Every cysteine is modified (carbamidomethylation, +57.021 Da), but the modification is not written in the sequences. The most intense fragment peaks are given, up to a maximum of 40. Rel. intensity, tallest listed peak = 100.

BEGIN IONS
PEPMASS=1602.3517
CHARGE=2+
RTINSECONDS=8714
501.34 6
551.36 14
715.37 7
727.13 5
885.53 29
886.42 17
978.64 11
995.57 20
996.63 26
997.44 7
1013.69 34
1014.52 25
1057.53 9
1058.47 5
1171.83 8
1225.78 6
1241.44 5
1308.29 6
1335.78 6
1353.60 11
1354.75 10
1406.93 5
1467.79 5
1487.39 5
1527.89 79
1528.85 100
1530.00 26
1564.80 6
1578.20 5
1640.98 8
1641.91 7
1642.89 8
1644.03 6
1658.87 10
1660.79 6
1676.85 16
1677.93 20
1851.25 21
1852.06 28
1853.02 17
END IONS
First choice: ITQGTEGLNVPNEPIIPFIIGDGIGPDIWK [0.90]
Mods: none
Chemical formula: C148H231N35O44
Theoretical neutral mass: 3202.6914 Da
Error: -0.8 ppm
Explained intensity: 59%
Bonds covered: 8 of 29
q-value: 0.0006
From protein: Isocitrate dehydrogenase [NADP] (icd, P65099)
Location: 6-35
Order not shown by the fragments: I1-T5, E6-V10, P11-E13, P14-I15, P17-I20, G21-D22, G23-I24, G25-K30
Ion assignments: 1527.89: y14, 1013.69: b10, 885.53: y8, 1852.06: y17 isotope, 996.63: b10-NH3, 1014.52: b10 isotope, 1851.25: y17, 1677.93: b16 isotope, 995.57: b10-H2O, 1676.85: b16, 1353.60: b13, 1354.75: b13 isotope, 1658.87: b16-H2O, 1057.53: y10, 1640.98: y15, 1641.91: y15 isotope, 997.44: b10-NH3 isotope, 715.37: y6, 501.34: b5, 1335.78: b13-H2O, 1058.47: y10 isotope

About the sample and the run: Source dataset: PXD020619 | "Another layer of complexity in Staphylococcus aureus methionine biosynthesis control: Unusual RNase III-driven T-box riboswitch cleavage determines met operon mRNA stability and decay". Derived from Staphylococcus aureus subsp. aureus str. Newman. Enzyme: trypsin. Fragmentation: CID. Fragments were measured at unit resolution, so match them within 0.5 m/z.